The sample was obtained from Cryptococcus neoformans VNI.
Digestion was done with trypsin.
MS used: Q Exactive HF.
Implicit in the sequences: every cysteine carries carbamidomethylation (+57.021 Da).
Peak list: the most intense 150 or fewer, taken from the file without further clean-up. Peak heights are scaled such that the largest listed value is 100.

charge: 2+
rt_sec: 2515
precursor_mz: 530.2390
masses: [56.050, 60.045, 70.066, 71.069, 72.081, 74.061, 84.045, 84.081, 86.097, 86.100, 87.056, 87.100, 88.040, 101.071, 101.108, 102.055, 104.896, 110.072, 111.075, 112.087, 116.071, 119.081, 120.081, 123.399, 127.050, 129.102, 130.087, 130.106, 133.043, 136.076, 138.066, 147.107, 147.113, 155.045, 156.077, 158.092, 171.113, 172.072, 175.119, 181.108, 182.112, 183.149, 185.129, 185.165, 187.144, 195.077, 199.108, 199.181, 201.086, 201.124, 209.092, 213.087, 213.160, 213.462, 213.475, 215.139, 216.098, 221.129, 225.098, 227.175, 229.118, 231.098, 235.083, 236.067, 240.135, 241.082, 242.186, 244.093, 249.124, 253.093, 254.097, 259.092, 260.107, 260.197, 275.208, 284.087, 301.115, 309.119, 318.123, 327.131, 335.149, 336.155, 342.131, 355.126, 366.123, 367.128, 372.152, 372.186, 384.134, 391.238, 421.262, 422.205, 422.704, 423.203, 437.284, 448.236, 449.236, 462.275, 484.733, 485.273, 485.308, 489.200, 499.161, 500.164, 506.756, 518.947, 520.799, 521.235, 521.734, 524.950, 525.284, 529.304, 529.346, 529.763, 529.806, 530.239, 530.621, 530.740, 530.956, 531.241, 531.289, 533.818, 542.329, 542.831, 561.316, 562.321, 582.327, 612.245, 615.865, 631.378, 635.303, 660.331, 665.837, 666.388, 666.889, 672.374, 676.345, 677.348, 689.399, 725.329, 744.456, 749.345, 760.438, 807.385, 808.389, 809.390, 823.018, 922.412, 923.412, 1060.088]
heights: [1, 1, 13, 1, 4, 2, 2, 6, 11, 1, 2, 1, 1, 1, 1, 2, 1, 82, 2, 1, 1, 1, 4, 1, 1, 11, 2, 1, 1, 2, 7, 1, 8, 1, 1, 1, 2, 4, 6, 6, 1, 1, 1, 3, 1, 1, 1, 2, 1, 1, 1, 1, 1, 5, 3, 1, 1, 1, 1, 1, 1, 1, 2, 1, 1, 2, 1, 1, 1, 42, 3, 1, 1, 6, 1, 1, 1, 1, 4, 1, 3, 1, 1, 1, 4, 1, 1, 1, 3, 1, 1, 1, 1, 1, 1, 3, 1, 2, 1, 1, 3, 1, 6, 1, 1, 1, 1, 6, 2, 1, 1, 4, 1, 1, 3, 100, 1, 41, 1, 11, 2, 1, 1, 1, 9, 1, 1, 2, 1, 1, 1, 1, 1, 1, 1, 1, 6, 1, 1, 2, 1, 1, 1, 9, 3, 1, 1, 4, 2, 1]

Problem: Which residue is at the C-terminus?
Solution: Arginine, written R.

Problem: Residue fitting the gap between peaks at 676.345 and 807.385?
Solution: gap=131.040; residue=methionine (M); residue mass=131.040

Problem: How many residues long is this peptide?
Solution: It contains 8 residues.

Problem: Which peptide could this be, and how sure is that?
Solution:
1) HDMDLICR: 99%

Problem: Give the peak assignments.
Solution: y1 +R 175.119, y2 +C 335.149, y3 +I 448.236, y4 +L 561.316, y5 +D 676.345, y6 +M 807.385, y7 +D 922.412, b2 +HD 253.093, b3 +M 384.134, b4 +D 499.161, b5 +L 612.245, b6 +I 725.329, y1-NH3 158.092, y2-NH3 318.123, b2-H2O 235.083, b3-H2O 366.123, b4-H2O²⁺ 241.082, a2 225.098, p-H2O²⁺ 521.235, p²⁺ 530.239, internal-LI-CO 199.181, internal-DL-CO 201.124, internal-LI 227.175, internal-DL 229.118, L/I immonium 86.097, D immonium 88.040, H immonium 110.072, R-NH3 immonium 112.087, C(cam) immonium 133.043, L/I immonium iso1 87.100, H immonium iso1 111.075, b2 iso1 254.097, y2 iso1 336.155, b3-H2O iso1 367.128, y3 iso1 449.236, b4 iso1 500.164, p-H2O²⁺ iso1 521.734, p²⁺ iso1 530.740, p²⁺ iso2 531.241, y4 iso1 562.321, y5 iso1 677.348, y6 iso1 808.389, y6 iso2 809.390, y7 iso1 923.412
Apparently also in the isolation window: GNEAQVAMIK (2+, m/z 530.78): y1 147.113, b2 172.072, y2 260.197, b3 301.115, b4 372.152, y3 391.238, y4 462.275, y6 689.399, y7 760.438